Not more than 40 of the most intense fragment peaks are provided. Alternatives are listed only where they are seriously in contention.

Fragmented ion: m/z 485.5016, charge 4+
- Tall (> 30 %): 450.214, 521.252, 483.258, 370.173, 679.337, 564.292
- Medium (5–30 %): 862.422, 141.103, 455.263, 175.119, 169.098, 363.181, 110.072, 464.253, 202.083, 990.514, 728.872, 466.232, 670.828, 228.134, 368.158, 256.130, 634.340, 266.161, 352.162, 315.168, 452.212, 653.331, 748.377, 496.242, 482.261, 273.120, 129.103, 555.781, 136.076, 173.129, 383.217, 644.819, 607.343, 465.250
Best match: PASNIVTEHKNNLASGMR
Probability correct: 0.99
Mods: none; Calculated monoisotopic mass: 1937.9741 Da; Precursor error: +1.6 ppm; Matched intensity: 91%
Annotated peaks: y1 at 175.119; y3 at 363.181; y4 at 450.214; y5 at 521.252; y6 at 634.340; y7 at 748.377; y8 at 862.422; y9 at 990.514; y10^2 at 564.292; y12^2 at 679.337; y13^2 at 728.872; b2 at 169.098; b3 at 256.130; b4 at 370.173; b5 at 483.258; b12^2 at 653.331; y10-NH3^2 at 555.781; y12-NH3^2 at 670.828; b4-H2O at 352.162; b5-H2O at 465.250; b5-NH3 at 466.232; b12-NH3^2 at 644.819; a2 at 141.103; a3 at 228.134; a5 at 455.263; internal-SN at 202.083; internal-HK at 266.161; internal-ASN at 273.120; internal-SNI at 315.168; internal-TEH at 368.158; imm(H) at 110.072

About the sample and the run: The sample originates from Homo sapiens. Fragmentation type: HCD.